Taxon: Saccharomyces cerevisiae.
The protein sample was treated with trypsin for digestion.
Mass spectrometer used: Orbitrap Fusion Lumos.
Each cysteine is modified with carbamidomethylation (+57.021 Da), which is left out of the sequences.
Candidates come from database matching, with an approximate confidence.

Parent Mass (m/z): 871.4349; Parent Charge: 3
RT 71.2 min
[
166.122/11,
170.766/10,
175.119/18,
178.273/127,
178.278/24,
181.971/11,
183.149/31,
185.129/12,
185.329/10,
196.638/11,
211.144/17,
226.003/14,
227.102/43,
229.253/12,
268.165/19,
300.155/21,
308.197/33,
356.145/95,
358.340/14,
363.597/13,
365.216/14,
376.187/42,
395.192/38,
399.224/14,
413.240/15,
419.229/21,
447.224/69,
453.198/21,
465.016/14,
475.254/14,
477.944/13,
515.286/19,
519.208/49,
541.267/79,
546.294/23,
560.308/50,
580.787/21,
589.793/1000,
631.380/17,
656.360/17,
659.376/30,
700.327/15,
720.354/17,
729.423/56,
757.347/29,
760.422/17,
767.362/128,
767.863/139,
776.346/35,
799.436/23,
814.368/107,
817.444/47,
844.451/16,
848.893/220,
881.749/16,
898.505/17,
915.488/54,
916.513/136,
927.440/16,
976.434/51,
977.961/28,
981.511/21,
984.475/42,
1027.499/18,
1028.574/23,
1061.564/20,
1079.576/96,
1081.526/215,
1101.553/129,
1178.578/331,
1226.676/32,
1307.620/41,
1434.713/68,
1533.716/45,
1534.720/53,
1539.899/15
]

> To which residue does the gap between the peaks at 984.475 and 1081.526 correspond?
They sit 97.051 apart, and that matches proline (P) (residue mass 97.053).

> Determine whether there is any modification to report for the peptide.
No.

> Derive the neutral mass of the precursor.
2611.283 Da. Working: subtract the proton mass 1.00728 from the m/z, then multiply by 3.

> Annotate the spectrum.
175.119  y1 +R
700.327  y6
757.347  y7 +G
814.368  y8 +G
984.475  y10 +LG
1081.526  y11 +P
541.267  y11 2+
1178.578  y12 +P
589.793  y12 2+
1307.620  y13 +E
1533.716  y15 +PE
767.362  y15 2+
848.893  y16 2+ +Y
376.187  b3 +LFD
447.224  b4 +A
560.308  b5 +I
659.376  b6 +V
760.422  b7 +T
817.444  b8 +G
916.513  b9 +V
1079.576  b10 +Y
1434.713  b13 +PEE
580.787  y12-H2O 2+
799.436  b8-H2O
898.505  b9-H2O
1061.564  b10-H2O
419.229  a4
631.380  a6
183.149  internal PL-CO
185.129  internal AI
211.144  internal PL
227.102  internal PE
268.165  internal PLG
300.155  internal DAI
308.197  internal PPL
356.145  internal PEE
365.216  internal PPLG
399.224  internal DAIV
453.198  internal PEEP
519.208  internal YPEE
767.863  y15 2+ iso1
1534.720  y15 iso1

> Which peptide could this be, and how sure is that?
LFDAIVTGVYPEEPPLGGGSSTSYR
Match probability: 99%

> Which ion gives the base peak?
m/z 589.793 = y12 2+; the last 12 residues (PPLGGGSSTSYR), charge 2+.

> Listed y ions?
y1, y6, y7, y8, y10, y11, y12, y13, y15 and y16.

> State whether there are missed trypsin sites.
None.

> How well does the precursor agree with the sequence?
The calculated value is m/z 871.4341, and the resulting error is +0.9 ppm.